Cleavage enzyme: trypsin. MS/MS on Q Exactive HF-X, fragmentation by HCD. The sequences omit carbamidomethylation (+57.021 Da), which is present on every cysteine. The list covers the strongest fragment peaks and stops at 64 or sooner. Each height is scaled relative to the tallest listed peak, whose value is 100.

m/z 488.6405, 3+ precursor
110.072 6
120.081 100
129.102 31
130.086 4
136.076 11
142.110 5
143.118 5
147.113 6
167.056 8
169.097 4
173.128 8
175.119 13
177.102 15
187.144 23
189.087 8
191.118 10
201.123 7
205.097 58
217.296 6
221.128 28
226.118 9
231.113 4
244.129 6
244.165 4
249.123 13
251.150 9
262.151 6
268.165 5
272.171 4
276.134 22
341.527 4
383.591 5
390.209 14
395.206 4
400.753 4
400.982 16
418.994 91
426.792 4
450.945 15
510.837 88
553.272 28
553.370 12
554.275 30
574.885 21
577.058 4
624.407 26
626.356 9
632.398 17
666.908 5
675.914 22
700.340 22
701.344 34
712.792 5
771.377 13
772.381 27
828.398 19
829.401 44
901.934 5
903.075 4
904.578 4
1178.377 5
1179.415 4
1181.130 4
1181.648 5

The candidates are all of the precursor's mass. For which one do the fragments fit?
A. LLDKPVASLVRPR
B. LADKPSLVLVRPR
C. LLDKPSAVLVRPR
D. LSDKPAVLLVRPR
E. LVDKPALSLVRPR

Option D.

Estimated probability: 0.99
Assigned peaks: 175.119 (y1); 272.171 (y2); 426.792 (y7^2); 510.837 (y9^2); 574.885 (y10^2); 383.591 (y10^3); 632.398 (y11^2); 675.914 (y12^2); 450.945 (y12^3); 201.123 (b2); 666.908 (y12-H2O^2); 173.128 (a2)
Likely also present: FGAFYQSR, charge 2, m/z 488.24; its peaks: 205.097 (b2); 262.151 (y2); 276.134 (b3); 390.209 (y3); 553.272 (y4); 700.340 (y5); 771.377 (y6); 828.398 (y7)